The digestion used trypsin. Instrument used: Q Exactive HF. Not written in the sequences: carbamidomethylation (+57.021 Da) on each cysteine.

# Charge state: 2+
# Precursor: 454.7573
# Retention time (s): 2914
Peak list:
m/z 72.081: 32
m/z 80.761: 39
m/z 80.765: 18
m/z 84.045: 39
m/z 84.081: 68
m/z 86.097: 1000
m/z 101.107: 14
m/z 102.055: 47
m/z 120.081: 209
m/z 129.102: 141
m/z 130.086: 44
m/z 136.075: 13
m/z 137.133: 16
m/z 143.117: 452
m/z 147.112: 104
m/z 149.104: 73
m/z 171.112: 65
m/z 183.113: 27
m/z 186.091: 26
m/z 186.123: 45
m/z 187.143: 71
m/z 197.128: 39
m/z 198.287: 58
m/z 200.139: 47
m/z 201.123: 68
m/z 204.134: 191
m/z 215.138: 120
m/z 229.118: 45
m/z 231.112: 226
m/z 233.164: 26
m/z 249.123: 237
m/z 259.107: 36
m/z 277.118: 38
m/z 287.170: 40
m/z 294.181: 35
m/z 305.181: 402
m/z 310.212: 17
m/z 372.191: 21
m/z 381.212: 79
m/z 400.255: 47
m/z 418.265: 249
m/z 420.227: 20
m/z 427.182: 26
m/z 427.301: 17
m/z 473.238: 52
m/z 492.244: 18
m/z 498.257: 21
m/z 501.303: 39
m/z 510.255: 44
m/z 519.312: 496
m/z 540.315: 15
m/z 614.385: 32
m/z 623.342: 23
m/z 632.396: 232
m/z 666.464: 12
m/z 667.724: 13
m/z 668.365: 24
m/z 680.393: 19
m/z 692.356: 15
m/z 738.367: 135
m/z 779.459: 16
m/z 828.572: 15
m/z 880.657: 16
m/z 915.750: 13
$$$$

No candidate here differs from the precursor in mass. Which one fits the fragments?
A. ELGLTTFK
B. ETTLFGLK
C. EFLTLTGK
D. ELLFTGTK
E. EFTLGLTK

Answer: C
Looking at matched b and y ions, we get 4 for A, 2 for B, 8 for C, 3 for D and 5 for E.

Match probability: 0.99
Matched peaks:
mz,ion
147.112,y1
204.134,y2
305.181,y3
418.265,y4
519.312,y5
632.396,y6
779.459,y7
277.118,b2
129.102,y1-H2O
130.086,y1-NH3
186.123,y2-H2O
287.170,y3-H2O
400.255,y4-H2O
201.123,y4-NH3(2+)
501.303,y5-H2O
614.385,y6-H2O
259.107,b2-H2O
372.191,b3-H2O
473.238,b4-H2O
102.055,a1
249.123,a2
187.143,int(LT-CO)
197.128,int(LT-H2O)
215.138,int(LT)
84.045,imm E-H2O
84.081,imm K-NH3
86.097,imm L/I
101.107,imm K
120.081,imm F
Probable co-eluting peptide: GIDIESFK (2+), giving b2 171.112, y2 294.181, y3 381.212, y4 510.255, y5 623.342, y6 738.367